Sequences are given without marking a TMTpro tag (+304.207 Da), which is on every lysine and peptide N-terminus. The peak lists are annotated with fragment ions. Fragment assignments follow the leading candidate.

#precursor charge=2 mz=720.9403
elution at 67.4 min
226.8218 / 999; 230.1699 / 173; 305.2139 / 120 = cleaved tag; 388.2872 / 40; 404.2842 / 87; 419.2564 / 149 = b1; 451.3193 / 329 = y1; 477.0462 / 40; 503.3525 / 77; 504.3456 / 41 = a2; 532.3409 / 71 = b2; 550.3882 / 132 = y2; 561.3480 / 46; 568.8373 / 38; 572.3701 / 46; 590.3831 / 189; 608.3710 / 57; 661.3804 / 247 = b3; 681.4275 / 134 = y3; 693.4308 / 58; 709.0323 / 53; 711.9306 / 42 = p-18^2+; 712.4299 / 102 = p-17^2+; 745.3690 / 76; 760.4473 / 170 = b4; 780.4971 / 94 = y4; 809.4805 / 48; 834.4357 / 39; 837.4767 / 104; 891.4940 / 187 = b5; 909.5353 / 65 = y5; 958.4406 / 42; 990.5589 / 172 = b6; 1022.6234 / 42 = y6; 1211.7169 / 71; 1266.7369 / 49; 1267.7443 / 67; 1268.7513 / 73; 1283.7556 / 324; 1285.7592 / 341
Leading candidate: NLEVMVK
Est. probability: 0.99
Mass error: -0.5 ppm; Explained intensity: 40%; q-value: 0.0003; Neutral mass: 1439.866 Da; Residues the ladder does not order: none

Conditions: Proteolytic enzyme: trypsin. Instrument used: Orbitrap Fusion Lumos.